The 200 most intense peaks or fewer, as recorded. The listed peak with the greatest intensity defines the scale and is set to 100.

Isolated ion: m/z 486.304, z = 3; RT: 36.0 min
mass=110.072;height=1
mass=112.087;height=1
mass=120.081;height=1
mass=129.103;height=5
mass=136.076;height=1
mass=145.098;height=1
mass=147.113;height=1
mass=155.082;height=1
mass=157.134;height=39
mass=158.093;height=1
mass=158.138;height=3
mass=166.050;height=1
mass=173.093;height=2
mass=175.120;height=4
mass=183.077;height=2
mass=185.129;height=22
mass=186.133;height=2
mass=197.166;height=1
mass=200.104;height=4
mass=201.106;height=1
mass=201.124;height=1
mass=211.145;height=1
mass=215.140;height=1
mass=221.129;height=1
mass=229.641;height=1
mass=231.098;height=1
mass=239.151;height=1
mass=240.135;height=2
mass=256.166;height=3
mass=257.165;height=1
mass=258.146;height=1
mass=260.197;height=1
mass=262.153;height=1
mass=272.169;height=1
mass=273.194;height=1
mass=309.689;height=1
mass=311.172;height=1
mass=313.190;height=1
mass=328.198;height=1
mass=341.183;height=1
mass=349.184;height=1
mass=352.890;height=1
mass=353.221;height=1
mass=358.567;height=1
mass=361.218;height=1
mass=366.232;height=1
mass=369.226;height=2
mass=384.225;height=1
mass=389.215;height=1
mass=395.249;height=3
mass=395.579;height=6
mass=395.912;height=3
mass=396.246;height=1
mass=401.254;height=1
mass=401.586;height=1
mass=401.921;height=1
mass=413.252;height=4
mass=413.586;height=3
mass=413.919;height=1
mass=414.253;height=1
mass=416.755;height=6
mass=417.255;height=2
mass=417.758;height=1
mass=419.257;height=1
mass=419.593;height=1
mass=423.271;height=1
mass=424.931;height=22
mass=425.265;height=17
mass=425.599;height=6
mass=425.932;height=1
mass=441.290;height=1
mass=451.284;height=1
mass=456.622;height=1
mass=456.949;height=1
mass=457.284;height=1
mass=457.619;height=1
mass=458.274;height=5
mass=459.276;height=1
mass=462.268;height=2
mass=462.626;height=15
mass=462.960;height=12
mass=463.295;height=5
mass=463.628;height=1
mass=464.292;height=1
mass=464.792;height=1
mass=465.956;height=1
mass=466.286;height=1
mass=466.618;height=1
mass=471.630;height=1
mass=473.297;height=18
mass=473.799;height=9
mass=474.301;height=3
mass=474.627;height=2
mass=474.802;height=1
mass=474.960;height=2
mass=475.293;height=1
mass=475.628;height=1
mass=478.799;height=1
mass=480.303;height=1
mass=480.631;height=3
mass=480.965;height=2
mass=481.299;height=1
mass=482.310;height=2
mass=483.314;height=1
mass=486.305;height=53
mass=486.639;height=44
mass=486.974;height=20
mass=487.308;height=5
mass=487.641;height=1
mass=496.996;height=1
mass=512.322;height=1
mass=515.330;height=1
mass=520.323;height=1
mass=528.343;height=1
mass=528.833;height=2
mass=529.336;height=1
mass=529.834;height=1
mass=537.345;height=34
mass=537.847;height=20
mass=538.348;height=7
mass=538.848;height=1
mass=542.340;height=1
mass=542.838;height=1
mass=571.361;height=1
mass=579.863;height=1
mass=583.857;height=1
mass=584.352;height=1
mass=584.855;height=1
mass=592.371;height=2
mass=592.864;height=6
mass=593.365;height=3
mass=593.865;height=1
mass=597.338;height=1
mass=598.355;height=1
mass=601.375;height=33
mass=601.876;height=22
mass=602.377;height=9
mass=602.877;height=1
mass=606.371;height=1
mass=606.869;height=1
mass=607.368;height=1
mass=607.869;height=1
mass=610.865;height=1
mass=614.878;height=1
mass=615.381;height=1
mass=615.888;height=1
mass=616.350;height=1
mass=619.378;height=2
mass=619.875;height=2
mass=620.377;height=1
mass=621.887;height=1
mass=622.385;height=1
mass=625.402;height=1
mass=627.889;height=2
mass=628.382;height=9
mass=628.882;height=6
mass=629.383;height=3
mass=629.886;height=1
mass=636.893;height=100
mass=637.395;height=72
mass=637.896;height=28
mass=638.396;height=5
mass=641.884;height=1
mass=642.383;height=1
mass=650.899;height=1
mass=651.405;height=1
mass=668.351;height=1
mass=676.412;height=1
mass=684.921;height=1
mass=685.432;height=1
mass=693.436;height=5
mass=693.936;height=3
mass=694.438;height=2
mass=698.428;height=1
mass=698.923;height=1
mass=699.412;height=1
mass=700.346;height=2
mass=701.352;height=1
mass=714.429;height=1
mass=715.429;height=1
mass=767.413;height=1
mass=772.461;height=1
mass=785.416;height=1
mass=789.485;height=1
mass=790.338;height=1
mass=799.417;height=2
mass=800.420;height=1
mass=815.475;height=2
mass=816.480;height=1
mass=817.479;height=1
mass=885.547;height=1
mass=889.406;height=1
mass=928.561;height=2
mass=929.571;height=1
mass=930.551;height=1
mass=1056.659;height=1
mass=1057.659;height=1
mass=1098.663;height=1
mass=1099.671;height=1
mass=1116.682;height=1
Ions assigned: 112.087 (Imm-R-NH3); 157.134 (a2); 158.093 (y1-NH3); 158.138 (a2 isotope); 175.120 (y1); 185.129 (b2); 186.133 (b2 isotope); 200.104 (int AQ); 201.106 (int AQ isotope); 201.124 (int LS); 215.140 (int LT); 256.166 (b3); 262.153 (y2); 309.689 (y5 2+); 313.190 (int LAQ); 328.198 (int AQK); 349.184 (y3); 366.232 (y6 2+); 384.225 (b4); 401.254 (y10 3+); 401.586 (y10 3+ isotope); 401.921 (y10 3+ 2nd isotope); 416.755 (y7 2+); 417.255 (y7 2+ isotope); 417.758 (y7 2+ 2nd isotope); 424.931 (y11 3+); 425.265 (y11 3+ isotope); 425.599 (y11 3+ 2nd isotope); 425.932 (y11 3+ 3rd isotope); 462.268 (y4); 462.626 (y12 3+); 462.960 (y12 3+ isotope); 463.295 (y12 3+ 2nd isotope); 463.628 (y12 3+ 3rd isotope); 464.292 (y8-H2O 2+); 464.792 (y8-H2O 2+ isotope); 473.297 (y8 2+); 473.799 (y8 2+ isotope); 474.301 (y8 2+ 2nd isotope); 474.802 (y8 2+ 3rd isotope); 480.303 (prec-H2O 3+); 480.631 (prec-NH3 3+); 480.965 (prec-NH3 3+ isotope); 481.299 (prec-NH3 3+ 2nd isotope); 486.305 (prec 3+); 486.639 (prec 3+ isotope); 486.974 (prec 3+ 2nd isotope); 487.308 (prec 3+ 3rd isotope); 512.322 (b5); 528.343 (y9-H2O 2+); 528.833 (y9-NH3 2+); 529.336 (y9-NH3 2+ isotope); 529.834 (y9-NH3 2+ 2nd isotope); 537.345 (y9 2+); 537.847 (y9 2+ isotope); 538.348 (y9 2+ 2nd isotope); 538.848 (y9 2+ 3rd isotope); 592.371 (y10-H2O 2+); 592.864 (y10-NH3 2+); 593.365 (y10-NH3 2+ isotope); 593.865 (y10-NH3 2+ 2nd isotope); 601.375 (y10 2+); 601.876 (y10 2+ isotope); 602.377 (y10 2+ 2nd isotope); 602.877 (y10 2+ 3rd isotope); 625.402 (b6); 627.889 (y11-H2O 2+); 628.382 (y11-NH3 2+); 628.882 (y11-NH3 2+ isotope); 629.383 (y11-NH3 2+ 2nd isotope); 629.886 (y11-NH3 2+ 3rd isotope); 636.893 (y11 2+); 637.395 (y11 2+ isotope); 637.896 (y11 2+ 2nd isotope); 638.396 (y11 2+ 3rd isotope); 684.921 (y12-NH3 2+); 693.436 (y12 2+); 693.936 (y12 2+ isotope); 694.438 (y12 2+ 2nd isotope); 714.429 (y6-NH3); 715.429 (y6-NH3 isotope); 815.475 (y7-NH3); 816.480 (y7-NH3 isotope); 817.479 (y7-NH3 2nd isotope); 928.561 (y8-NH3); 929.571 (y8-NH3 isotope); 1056.659 (y9-NH3); 1057.659 (y9-NH3 isotope)
Best hit: ALAQKLTIRLSSR
Estimated confidence: very strong
PTMs: none
Elemental formula: C63H117N21O18
Calculated monoisotopic mass: 1455.8885 Da
Protein: Pachytene checkpoint protein 2 homolog (TRIP13, Q15645)
Position in protein: 191-203
Protein's organism: Homo sapiens
Precursor neutral mass: 1455.890 Da

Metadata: Sample: Homo sapiens. Protease for the digest: trypsin. For these spectra the fragmentation method was HCD.